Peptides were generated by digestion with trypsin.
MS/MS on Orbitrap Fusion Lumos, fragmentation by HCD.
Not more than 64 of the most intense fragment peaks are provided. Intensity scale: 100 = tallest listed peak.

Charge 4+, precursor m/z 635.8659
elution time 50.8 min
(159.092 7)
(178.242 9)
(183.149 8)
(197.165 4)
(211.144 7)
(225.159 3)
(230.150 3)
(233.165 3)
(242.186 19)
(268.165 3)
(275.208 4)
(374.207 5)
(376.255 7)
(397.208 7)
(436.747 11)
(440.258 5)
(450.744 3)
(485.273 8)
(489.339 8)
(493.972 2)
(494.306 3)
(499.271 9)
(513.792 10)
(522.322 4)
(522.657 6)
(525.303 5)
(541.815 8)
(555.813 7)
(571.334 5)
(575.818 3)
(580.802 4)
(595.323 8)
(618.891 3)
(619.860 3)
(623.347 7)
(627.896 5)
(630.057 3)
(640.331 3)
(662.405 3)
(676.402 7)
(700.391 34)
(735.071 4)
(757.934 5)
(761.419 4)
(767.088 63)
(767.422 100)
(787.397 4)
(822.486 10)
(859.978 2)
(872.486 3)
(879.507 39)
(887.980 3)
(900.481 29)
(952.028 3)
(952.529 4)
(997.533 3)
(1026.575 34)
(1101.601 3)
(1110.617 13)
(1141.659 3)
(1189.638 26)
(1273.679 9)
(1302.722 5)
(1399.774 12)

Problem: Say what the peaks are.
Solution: y2 (275.208), y3 (376.255), y4 (489.339), y6 (822.486), y7 (879.507), y7^2 (440.258), y8 (1026.575), y8^2 (513.792), y9 (1189.638), y9^2 (595.323), y10 (1302.722), y11 (1399.774), y11^2 (700.391), y14^2 (887.980), y15^2 (952.028), y18^2 (1101.601), y19^3 (767.088), b2 (242.186), b10 (1141.659), b10^2 (571.334), b11^2 (619.860), b12^2 (676.402), b13^2 (757.934), b15^2 (859.978), b2-NH3 (225.159), int(LP-CO) (183.149), int(LP) (211.144), int(TK) (230.150), int(PGL) (268.165), int(PLY) (374.207), int(PGLE) (397.208), int(PGLEK) (525.303), int(PGLEKD) (640.331), imm W (159.092), y19^3 13C (767.422), y15^2 13C (952.529)

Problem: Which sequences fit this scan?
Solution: LKPGLEKDFLPLYFGWFLTKK
Certainty: almost certain, 98%

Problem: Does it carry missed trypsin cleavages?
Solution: The count is 2, after K7 and K20.

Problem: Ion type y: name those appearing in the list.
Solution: y2, y3, y4, y6, y7, y8, y9, y10, y11, y14, y15, y18 and y19.

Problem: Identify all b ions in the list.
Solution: b2, b10, b11, b12, b13 and b15.